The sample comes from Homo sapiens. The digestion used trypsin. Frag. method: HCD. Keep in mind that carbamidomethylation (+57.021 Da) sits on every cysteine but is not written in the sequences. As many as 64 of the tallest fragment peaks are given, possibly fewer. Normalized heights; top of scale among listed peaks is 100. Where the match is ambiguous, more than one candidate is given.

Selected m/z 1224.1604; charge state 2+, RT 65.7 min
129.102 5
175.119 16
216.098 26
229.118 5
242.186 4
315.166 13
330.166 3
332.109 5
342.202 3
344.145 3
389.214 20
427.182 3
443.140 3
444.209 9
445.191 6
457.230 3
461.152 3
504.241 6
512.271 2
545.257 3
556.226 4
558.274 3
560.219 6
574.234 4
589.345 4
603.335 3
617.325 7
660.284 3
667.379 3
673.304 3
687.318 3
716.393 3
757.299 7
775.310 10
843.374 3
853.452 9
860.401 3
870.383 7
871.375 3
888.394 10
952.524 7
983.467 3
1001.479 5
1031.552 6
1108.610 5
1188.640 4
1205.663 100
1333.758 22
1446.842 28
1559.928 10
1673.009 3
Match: SQVETDDLILKPGVVHVIDVDR
Probability correct: 99%
Intensity explained: 91%
Bonds covered: 18 of 21
Protein match: Aquaporin-4 (AQP4, P55087)
Protein positions: 285-306
Neutral mass: 2446.306 Da
Marked peaks: 1205.663 -> y11, 1446.842 -> y13, 216.098 -> b2, 1333.758 -> y12, 389.214 -> y3, 175.119 -> y1, 315.166 -> b3, 888.394 -> b8, 775.310 -> b7, 1559.928 -> y14, 853.452 -> y7, 444.209 -> b4, 870.383 -> b8-H2O, 952.524 -> y8, 757.299 -> b7-H2O, 617.325 -> y5, 504.241 -> y4, 445.191 -> VETD internal, 229.118 -> VE internal, 1001.479 -> b9, 1108.610 -> y10, 332.109 -> TDD internal, 242.186 -> LK internal, 589.345 -> PGVVHV internal, 1188.640 -> y11-NH3, 716.393 -> y6, 427.182 -> b4-NH3, 983.467 -> b9-H2O, 860.401 -> a8, 344.145 -> DDL internal, 342.202 -> DLI internal, 603.335 -> y11++, 871.375 -> b8-NH3, 660.284 -> b6, 1673.009 -> y15, 330.166 -> VET internal, 545.257 -> b5, 457.230 -> DDLI internal, 461.152 -> ETDD internal, 667.379 -> y12++